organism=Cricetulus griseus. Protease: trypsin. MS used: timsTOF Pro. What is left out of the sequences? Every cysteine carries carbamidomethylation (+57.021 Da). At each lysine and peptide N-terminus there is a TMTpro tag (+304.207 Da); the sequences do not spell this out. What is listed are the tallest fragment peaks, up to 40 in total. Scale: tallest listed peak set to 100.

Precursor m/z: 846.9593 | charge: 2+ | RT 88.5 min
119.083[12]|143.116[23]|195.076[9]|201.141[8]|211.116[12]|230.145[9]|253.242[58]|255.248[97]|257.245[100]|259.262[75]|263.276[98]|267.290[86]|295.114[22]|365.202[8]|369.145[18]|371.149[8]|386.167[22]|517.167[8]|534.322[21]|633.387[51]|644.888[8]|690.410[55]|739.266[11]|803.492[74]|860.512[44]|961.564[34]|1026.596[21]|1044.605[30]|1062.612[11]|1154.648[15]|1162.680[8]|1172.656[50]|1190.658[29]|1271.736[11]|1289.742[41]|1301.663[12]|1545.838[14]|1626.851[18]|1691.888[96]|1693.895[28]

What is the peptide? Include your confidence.
ASAVGIGTTQVQQE, 99%

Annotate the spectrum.
386.167 y3-H2O
534.322 b3
633.387 b4
690.410 b5
803.492 b6
860.512 b7
961.564 b8
1044.605 b9-H2O
1062.612 b9
1162.680 a10
1172.656 b10-H2O
1190.658 b10
1271.736 b11-H2O
1289.742 b11
1545.838 b13

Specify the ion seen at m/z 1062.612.
What appears at m/z 1062.612 is b9, namely the first 9 residues (ASAVGIGTT), charge 1+.